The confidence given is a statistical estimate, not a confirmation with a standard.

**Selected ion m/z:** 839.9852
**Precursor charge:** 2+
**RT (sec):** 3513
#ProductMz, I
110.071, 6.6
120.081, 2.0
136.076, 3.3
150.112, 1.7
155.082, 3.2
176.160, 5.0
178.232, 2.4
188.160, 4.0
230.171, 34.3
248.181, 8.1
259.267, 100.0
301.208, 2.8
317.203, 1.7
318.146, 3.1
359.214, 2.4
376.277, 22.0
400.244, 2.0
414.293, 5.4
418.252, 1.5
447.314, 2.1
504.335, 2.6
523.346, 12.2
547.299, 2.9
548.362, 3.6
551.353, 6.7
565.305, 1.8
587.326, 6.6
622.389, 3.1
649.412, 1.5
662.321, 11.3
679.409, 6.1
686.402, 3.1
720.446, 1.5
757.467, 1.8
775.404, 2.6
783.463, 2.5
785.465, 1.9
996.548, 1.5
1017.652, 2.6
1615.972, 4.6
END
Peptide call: [TMT6plex]-STEN[Deamidated]LISSIQK[TMT6plex], 99%
Modified residues: a TMT 6/10/11-plex tag on the N-terminus, deamidation on N4 and a TMT 6/10/11-plex tag on K11 | Elemental formula: C67[13C]8H129N15[15N]2O25 | Precursor mass error: +0.2 ppm | Intensity explained: 28% | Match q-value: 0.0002 | Stretches of unproven order: I6-I9
Fragment ions:
| m/z | ion |
|---|---|
| 230.171 | intact tag |
| 317.203 | b1 |
| 376.277 | y1 |
| 400.244 | b2-H2O |
| 418.252 | b2 |
| 504.335 | y2 |
| 547.299 | b3 |
| 662.321 | b4 |
| 775.404 | b5 |
| 1017.652 | y7 |

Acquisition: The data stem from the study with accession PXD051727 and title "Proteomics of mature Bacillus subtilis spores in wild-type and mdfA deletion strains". organism=Bacillus subtilis PY79. The sample: strain: PY79; material: mature spores; extract: high pH reversed-phase peptide fraction; fraction: 4. Digestion was done with trypsin. Instrument for these spectra: Orbitrap Fusion.